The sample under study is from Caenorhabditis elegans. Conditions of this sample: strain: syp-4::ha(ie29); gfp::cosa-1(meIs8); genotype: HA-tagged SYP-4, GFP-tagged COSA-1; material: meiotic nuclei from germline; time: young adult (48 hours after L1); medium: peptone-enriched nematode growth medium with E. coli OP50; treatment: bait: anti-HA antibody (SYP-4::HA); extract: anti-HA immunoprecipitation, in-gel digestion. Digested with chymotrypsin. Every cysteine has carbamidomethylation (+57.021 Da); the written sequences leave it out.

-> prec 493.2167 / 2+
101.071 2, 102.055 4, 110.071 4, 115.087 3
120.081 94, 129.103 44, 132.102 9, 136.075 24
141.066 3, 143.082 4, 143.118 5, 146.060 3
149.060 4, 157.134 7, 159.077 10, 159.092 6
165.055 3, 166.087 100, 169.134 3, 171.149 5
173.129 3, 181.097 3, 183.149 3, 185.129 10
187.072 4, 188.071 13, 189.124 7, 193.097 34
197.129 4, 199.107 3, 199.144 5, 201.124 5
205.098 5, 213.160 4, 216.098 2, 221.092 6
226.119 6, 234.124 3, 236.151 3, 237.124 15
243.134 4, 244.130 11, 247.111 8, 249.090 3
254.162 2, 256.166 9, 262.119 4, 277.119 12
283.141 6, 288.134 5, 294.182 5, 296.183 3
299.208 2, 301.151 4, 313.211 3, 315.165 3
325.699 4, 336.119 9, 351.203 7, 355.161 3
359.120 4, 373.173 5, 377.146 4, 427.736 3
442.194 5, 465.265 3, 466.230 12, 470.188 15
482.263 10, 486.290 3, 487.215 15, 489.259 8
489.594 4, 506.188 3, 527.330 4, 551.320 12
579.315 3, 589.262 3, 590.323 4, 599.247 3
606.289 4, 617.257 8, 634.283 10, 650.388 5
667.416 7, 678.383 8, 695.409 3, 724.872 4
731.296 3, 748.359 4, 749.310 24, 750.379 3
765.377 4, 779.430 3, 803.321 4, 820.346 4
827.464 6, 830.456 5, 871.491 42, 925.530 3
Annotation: 166.09: y1 +F | 237.12: y2 +A | 244.13: b2 +KD | 373.17: b3 +E | 487.22: b4 +N | 634.28: b5 +F | 749.31: b6 +D | 820.35: b7 +A | 226.12: b2-H2O | 355.16: b3-H2O | 470.19: b4-NH3 | 617.26: b5-NH3 | 731.30: b6-H2O | 803.32: b7-NH3 | 606.29: a5 | 359.12: internal-DEN | 377.15: internal-NFD | 506.19: internal-DENF | 102.06: imm E | 120.08: imm F
Best hit: KDENFDAF
ID confidence: high, 99%
Modifications: none | Elemental formula: C44H60N10O16 | Theoretical neutral mass: 984.4189 Da | Cleavages seen: 6 of 7 | From protein: Putative UDP-glucuronosyltransferase ugt-47 (ugt-47, Q21706) | Location: 136-143 | Taxon: Caenorhabditis elegans